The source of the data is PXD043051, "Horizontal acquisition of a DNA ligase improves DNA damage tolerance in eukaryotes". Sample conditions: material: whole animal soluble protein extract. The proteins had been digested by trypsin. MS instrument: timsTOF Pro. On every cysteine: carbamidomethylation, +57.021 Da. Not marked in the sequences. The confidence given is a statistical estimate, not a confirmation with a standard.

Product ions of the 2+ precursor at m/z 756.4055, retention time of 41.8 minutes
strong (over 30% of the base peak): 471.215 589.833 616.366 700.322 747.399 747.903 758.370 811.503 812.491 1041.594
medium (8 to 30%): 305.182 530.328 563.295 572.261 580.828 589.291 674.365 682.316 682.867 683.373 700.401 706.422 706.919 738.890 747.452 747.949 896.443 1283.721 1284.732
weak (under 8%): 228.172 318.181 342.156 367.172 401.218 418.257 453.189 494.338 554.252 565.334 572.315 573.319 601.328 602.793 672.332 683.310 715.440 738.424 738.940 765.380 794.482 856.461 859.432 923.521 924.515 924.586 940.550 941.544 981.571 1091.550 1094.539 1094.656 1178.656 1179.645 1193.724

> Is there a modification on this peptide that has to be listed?
No modifications to list.

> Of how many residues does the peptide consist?
The peptide has 13 residues.

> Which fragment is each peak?
y(3)+ at 305.18; internal HTQ at 367.17; b(3)+ at 471.22; b(4)-H2O+ at 554.25; internal PVPTIG at 565.33; b(4)+ at 572.26; y(11)-H2O++ at 580.83; y(11)++ at 589.83; y(6)+ at 616.37; y(12)-NH3++ at 674.37; b(5)-H2O+ at 682.32; y(12)++ at 682.87; y(12)++ isotope at 683.37; b(5)+ at 700.32; y(7)+ at 715.44; p-H2O++ at 747.40; p-NH3++ at 747.90; y(8)-H2O+ at 794.48; y(8)+ at 812.49; b(7)+ at 896.44; y(9)-NH3+ at 923.52; y(9)+ at 940.55; y(10)+ at 1041.59; b(9)+ at 1094.54; y(11)+ at 1178.66

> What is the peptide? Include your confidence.
  FWHTQPVPTIGTK (99%)

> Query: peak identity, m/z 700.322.
Ion: b(5)+. m/z: 700.322. Corresponds to the first 5 residues (FWHTQ), charge 1+.

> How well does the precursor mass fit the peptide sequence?
Theoretical m/z 756.4039; mass error +2.1 ppm.